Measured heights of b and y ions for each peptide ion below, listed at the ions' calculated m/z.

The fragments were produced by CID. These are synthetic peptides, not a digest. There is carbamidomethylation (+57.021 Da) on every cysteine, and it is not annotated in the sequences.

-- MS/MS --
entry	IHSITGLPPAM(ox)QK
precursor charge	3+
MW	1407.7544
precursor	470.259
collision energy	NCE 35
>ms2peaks
138.089(1) <y2^2>
147.113(1) <y1>
226.137(1) <b4^2>
247.126(1) <y4^2>
251.150(1) <b2>
275.171(1) <y2>
276.661(1) <b5^2>
295.652(1) <y5^2>
305.171(1) <b6^2>
344.178(100) <y6^2>
361.713(26) <b7^2>
400.720(1) <y7^2>
410.240(13) <b8^2>
422.207(1) <y3>
429.231(3) <y8^2>
451.266(2) <b4>
458.766(8) <b9^2>
479.755(1) <y9^2>
493.244(1) <y4>
494.285(1) <b10^2>
536.297(1) <y10^2>
552.314(5) <b5>
567.802(2) <b11^2>
579.813(1) <y11^2>
590.297(18) <y5>
609.336(4) <b6>
631.832(3) <b12^2>
648.342(1) <y12^2>
687.349(25) <y6>
722.420(51) <b7>
800.433(1) <y7>
819.472(1) <b8>
857.455(1) <y8>
958.503(1) <y9>

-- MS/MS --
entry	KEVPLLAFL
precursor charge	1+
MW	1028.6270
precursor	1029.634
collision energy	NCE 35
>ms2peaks
350.207(1) <y3>
357.213(5) <b3>
454.266(1) <b4>
463.292(2) <y4>
567.350(9) <b5>
576.376(1) <y5>
673.428(65) <y6>
680.434(48) <b6>
751.471(96) <b7>
772.497(13) <y7>
898.540(100) <b8>
901.539(2) <y8>

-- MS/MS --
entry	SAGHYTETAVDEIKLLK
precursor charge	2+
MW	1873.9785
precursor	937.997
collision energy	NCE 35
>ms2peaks
353.157(17) <b4>
373.281(9) <y3>
424.183(2) <b8^2>
479.303(1) <y8^2>
501.376(11) <y4>
516.220(33) <b5>
565.345(2) <y10^2>
614.460(7) <y5>
617.268(14) <b6>
631.270(9) <b12^2>
680.390(5) <y12^2>
687.812(5) <b13^2>
743.503(33) <y6>
746.310(20) <b7>
751.860(7) <b14^2>
761.922(8) <y13^2>
808.402(58) <b15^2>
830.451(36) <y14^2>
847.358(16) <b8>
858.529(57) <y7>
858.962(57) <y15^2>
864.944(100) <b16^2>
894.481(17) <y16^2>
918.395(24) <b9>
957.598(18) <y8>
1017.464(35) <b10>
1028.635(24) <y9>
1129.683(34) <y10>
1132.491(31) <b11>
1258.725(20) <y11>
1261.533(25) <b12>
1359.773(64) <y12>
1374.617(36) <b13>
1502.712(12) <b14>
1522.836(44) <y13>
1615.796(4) <b15>
1728.880(3) <b16>